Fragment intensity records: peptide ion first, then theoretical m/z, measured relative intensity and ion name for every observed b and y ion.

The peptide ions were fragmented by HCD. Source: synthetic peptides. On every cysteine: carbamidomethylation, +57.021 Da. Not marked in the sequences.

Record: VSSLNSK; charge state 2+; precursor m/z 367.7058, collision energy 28
147.113  80 y1
187.108  150 b2
234.145  80 y2
348.188  150 y3
461.272  70 y4
548.304  500 y5
635.336  999 y6

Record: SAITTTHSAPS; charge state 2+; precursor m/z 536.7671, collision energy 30
106.050  20 y1
159.076  220 b2
203.103  999 y2
272.160  130 b3
274.140  20 y3
356.685  20 b7 2+
361.172  10 y4
373.208  70 b4
457.733  40 y9 2+
498.231  150 y5
599.278  320 y6
700.326  170 y7
712.362  190 b7
799.394  90 b8
801.374  490 y8
870.432  290 b9
914.458  120 y9
985.495  10 y10

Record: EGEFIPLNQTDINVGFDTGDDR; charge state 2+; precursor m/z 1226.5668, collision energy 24
290.146  20 y2
316.114  80 b3
462.194  20 y4
463.182  200 b4
563.242  70 y5
576.266  210 b5
678.269  80 y6
786.403  40 b7
825.337  10 y7
882.359  230 y8
938.937  999 y17 2+
981.427  70 y9
995.479  170 y18 2+
1028.505  20 b9
1069.013  10 y19 2+
1095.470  190 y10
1208.554  90 y11
1244.579  10 b11
1323.581  60 y12
1357.663  50 b12
1424.629  90 y13
1471.706  10 b13
1552.687  70 y14
1570.775  70 b14
1666.730  60 y15
1779.814  20 y16
1876.867  589 y17